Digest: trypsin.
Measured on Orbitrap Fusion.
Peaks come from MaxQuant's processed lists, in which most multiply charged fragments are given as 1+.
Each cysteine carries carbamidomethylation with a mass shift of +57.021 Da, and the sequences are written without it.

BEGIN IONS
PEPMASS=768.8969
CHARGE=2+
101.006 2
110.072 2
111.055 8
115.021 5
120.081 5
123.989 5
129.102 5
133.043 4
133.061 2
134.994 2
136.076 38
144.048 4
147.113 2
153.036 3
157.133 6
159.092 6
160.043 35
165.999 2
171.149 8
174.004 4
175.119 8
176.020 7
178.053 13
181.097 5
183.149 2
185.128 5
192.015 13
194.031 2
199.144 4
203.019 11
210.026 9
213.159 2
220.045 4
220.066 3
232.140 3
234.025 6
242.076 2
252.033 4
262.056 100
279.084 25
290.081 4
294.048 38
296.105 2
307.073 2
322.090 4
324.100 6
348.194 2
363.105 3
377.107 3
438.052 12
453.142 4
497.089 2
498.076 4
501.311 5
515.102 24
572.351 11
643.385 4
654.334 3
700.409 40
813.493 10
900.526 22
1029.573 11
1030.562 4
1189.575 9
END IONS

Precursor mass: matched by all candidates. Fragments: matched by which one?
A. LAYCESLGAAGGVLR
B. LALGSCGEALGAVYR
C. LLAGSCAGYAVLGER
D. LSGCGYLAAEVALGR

A
How many b and y ions does each candidate match? 10 for A, 2 for B, 1 for C and 2 for D.

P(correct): 99%
Peak identities: y8+ at 700.409, Y immonium at 136.076, y10+ at 900.526, y11+ at 1029.573, y6+ at 572.351, y9+ at 813.493, y1+ at 175.119, a2+ at 157.133, y5+ at 501.311, b2+ at 185.128, y7+ at 643.385, C(cam) immonium at 133.043, internal-YCE at 453.142, b3+ at 348.194